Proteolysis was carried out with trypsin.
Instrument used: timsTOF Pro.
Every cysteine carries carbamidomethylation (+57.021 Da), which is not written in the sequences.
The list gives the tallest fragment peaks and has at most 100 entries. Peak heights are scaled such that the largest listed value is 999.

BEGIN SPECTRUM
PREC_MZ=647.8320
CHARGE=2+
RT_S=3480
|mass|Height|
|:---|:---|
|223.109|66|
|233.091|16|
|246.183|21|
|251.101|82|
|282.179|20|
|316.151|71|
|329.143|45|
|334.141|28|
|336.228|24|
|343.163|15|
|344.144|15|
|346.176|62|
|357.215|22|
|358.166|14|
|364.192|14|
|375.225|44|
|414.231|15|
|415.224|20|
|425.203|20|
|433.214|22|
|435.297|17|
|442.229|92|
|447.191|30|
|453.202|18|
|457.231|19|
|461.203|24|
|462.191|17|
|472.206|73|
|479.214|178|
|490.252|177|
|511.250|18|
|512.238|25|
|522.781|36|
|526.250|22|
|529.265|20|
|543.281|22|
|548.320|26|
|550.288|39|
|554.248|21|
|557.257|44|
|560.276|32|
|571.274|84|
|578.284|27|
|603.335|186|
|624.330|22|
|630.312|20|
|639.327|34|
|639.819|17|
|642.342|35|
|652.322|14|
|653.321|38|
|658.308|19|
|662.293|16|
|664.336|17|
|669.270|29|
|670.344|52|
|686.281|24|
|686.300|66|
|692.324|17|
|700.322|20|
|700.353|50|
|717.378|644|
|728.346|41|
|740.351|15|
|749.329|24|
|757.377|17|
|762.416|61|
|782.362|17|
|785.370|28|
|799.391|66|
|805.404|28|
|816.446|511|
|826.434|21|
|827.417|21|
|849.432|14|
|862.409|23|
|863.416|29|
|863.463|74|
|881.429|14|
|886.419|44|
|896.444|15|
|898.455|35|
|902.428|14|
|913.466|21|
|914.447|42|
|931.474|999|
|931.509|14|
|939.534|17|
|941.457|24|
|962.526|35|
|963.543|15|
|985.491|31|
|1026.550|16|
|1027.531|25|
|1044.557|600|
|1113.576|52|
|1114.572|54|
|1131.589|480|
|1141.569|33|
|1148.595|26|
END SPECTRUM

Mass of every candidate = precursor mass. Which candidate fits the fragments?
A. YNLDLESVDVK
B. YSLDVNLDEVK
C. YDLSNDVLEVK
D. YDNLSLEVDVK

B
How many b and y ions match? 2 for A, 16 for B, 5 for C and 2 for D.

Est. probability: 0.99
Assigned peaks: {"246.183": "y2", "375.225": "y3", "490.252": "y4", "603.335": "y5", "717.378": "y6", "816.446": "y7", "931.474": "y8", "1044.557": "y9", "522.781": "y9^2+", "1131.589": "y10", "251.101": "b2", "364.192": "b3", "479.214": "b4", "578.284": "b5", "692.324": "b6", "805.404": "b7", "357.215": "y3-H2O", "700.353": "y6-NH3", "913.466": "y8-H2O", "914.447": "y8-NH3", "457.231": "y8-H2O^2+", "1026.550": "y9-H2O", "1027.531": "y9-NH3", "1113.576": "y10-H2O", "1114.572": "y10-NH3", "233.091": "b2-H2O", "346.176": "b3-H2O", "461.203": "b4-H2O", "560.276": "b5-H2O", "902.428": "b8-H2O", "223.109": "a2", "550.288": "a5", "316.151": "SLD internal", "329.143": "DVN internal", "343.163": "NLD internal", "344.144": "DEV internal", "442.229": "LDVN internal", "472.206": "NLDE internal"}